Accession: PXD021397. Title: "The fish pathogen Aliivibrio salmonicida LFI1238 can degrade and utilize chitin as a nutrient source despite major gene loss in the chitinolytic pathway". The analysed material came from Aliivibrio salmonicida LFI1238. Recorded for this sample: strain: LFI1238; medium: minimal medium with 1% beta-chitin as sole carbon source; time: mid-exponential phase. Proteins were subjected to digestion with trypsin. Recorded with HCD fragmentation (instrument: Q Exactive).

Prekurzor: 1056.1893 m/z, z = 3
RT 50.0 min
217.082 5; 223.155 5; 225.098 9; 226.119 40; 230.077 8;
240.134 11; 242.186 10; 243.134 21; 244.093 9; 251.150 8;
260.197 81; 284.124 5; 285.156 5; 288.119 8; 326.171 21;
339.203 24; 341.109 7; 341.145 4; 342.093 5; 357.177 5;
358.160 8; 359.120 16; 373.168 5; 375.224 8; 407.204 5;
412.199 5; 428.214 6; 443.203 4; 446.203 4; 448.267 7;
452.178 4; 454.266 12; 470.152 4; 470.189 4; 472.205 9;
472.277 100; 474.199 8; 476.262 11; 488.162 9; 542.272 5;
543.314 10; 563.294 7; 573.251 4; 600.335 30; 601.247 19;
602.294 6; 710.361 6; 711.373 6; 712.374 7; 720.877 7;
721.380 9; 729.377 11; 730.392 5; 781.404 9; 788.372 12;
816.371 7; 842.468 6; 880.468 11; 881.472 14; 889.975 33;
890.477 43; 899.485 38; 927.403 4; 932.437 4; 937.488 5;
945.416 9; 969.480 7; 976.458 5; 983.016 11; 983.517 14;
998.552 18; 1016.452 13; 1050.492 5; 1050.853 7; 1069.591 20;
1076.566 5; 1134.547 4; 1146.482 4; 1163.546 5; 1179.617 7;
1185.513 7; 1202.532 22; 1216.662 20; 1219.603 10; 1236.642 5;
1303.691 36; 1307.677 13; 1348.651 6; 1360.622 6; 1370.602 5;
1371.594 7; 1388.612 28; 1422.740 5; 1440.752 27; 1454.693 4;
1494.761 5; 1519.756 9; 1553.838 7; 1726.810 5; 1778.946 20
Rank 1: IEDNEKSEAWWPQLHSFAVGLEGAPDLK
Match confidence: 0.99
Modifications: none; Elemental formula: C144H212N36O45; Theoretical neutral mass: 3165.5407 Da; Matched intensity: 83%; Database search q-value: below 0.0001; Protein: asparagine synthase (glutamine-hydrolyzing) (asnB, B6EHL2); Stretches of unproven order: I1-E2, K6-S7, P12-Q13, L27-K28
Fragment ions:
y2: 260.197
y3: 375.224
y4: 472.277
y5: 543.314
y6: 600.335
y7: 729.377
y8: 842.468
y9: 899.485
y10: 998.552
y11: 1069.591
y12: 1216.662
y13: 1303.691
y14: 1440.752
y14(2+): 720.877
y15: 1553.838
y17: 1778.946
y17(2+): 889.975
y18(2+): 983.016
b2: 243.134
b3: 358.160
b4: 472.205
b5: 601.247
b7: 816.371
b8: 945.416
b9: 1016.452
b10: 1202.532
b11: 1388.612
b14: 1726.810
b15(2+): 932.437
b19(2+): 1134.547
b21(2+): 1219.603
y2-H2O: 242.186
y4-H2O: 454.266
y7-H2O: 711.373
y9-H2O: 881.472
y14-H2O: 1422.740
b8-H2O: 927.403
b10-NH3: 1185.513
b11-H2O: 1370.602
b11-NH3: 1371.594
a5: 573.251
a11: 1360.622
internal SE: 217.082
internal LH-CO: 223.155
internal HS: 225.098
internal PQ: 226.119
internal DN: 230.077
internal NE: 244.093
internal LH: 251.150
internal APD: 284.124
internal SEA: 288.119
internal PDL: 326.171
internal PQL: 339.203
internal EDN-H2O: 341.109
internal GAPD: 341.145
internal GLEG: 357.177
internal EDN: 359.120
internal WW: 373.168
internal WPQ: 412.199
internal HSFA: 443.203
internal SEAW: 474.199
internal PQLH: 476.262
internal EDNE: 488.162
internal PQLHS: 563.294
internal PQLHSF: 710.361
y14(2+) isotope: 721.380
y17(2+) isotope: 890.477
y18(2+) isotope: 983.517